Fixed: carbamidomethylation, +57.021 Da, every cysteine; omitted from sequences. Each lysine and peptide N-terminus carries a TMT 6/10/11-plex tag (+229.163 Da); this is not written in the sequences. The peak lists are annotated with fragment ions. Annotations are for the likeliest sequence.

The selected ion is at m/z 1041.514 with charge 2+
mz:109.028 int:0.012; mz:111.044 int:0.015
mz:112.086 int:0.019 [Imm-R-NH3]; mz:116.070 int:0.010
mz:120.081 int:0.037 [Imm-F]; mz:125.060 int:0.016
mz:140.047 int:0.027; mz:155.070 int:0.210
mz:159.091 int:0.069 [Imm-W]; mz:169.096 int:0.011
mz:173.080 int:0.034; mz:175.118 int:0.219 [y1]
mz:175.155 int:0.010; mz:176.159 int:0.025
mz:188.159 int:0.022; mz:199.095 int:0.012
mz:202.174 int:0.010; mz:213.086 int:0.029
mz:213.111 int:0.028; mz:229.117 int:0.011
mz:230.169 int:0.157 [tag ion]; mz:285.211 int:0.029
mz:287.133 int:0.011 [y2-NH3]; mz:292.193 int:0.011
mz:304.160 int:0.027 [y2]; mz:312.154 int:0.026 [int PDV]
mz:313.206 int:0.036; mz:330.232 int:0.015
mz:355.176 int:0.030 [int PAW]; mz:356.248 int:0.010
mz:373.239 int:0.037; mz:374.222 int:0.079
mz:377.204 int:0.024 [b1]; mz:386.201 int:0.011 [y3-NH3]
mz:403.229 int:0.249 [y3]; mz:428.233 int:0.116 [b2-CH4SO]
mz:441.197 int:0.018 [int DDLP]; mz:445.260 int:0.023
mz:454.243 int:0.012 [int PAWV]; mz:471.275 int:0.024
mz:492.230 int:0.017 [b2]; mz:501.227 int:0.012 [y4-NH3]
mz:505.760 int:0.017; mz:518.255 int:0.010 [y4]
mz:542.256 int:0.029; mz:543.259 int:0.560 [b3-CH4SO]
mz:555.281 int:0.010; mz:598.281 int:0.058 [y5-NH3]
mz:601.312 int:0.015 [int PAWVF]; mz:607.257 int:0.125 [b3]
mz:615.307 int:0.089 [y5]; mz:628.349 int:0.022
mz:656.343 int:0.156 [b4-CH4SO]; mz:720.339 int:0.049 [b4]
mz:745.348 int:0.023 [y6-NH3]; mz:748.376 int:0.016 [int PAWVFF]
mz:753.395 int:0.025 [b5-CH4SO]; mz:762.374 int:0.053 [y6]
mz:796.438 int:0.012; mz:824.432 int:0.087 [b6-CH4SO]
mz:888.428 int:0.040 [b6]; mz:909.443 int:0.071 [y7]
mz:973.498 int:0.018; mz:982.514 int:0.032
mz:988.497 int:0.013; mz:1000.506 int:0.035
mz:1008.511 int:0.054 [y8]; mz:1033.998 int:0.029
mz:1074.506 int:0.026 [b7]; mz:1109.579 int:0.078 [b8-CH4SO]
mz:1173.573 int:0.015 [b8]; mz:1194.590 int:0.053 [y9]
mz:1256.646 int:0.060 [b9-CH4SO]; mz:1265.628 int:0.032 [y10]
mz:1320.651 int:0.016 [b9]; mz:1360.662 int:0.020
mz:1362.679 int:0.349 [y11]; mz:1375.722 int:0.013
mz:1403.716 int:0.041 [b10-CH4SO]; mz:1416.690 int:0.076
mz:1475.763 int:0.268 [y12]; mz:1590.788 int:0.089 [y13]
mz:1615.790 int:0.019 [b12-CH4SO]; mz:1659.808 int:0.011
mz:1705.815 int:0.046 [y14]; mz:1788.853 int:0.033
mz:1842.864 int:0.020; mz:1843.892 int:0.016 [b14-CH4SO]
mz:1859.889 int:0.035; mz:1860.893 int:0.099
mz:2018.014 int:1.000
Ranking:
1. M[Oxidation]DDLPAWVFFPDVER (prob. 0.99)
Modified residues: oxidation on M1 | Molecular formula: C94[13C]4H141N20[15N]O27S | Calculated mass: 2081.0131 Da | Bonds covered: 14 of 14 | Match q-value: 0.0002 | Protein match: Uncharacterized protein (NEMVEDRAFT_v1g247335, A7STM9) | Protein's organism: Nematostella vectensis | Observed mass: 2081.013 Da | Order taken from the database: none

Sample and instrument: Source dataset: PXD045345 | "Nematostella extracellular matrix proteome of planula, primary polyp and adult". The sample originates from Nematostella vectensis. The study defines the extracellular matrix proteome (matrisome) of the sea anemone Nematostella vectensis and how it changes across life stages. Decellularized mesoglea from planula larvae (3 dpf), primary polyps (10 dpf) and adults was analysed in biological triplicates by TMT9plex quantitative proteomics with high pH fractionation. Conditions of this sample: material: decellularized mesoglea (extracellular matrix). Proteolysis: trypsin. Acquisition was done on Q Exactive.